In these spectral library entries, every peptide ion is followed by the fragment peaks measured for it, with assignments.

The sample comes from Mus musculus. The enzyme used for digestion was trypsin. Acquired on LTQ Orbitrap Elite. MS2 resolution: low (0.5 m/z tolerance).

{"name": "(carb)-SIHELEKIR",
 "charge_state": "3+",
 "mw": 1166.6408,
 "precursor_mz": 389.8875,
 "data": [[129.01,20],[147.04,12],[173.07,44],[175.22,21,"y1"],[199.06,11],[200.12,13],[201.22,21],[208.88,13],[226.24,31],[242.27,16],[261.18,13],[264.21,13],[275.14,12],[276.07,16],[288.20,41,"y2"],[289.25,11],[303.96,11],[308.95,50],[318.25,18],[329.76,53,"y5²⁺"],[333.30,14],[343.26,12],[344.17,15],[345.68,22],[346.73,78],[358.07,15],[361.18,27],[362.19,43],[364.13,12],[366.68,21],[367.86,32],[369.60,96],[371.14,59],[372.19,67],[373.22,20],[374.18,15],[375.67,1000],[377.49,19],[378.29,78],[379.49,19],[380.80,88],[381.75,11],[382.63,16],[384.20,113,"precursor-H2O³⁺"],[385.31,11],[394.40,12],[416.31,24,"y3"],[430.48,13],[454.12,17],[458.78,17],[460.41,16],[462.96,519,"y7²⁺"],[463.93,13],[470.20,12],[471.30,13],[491.72,14],[492.83,39],[504.91,17],[510.25,18],[519.47,183,"y8²⁺"],[528.44,23],[545.39,12],[606.37,11],[631.38,15]]}
Confidence: 85%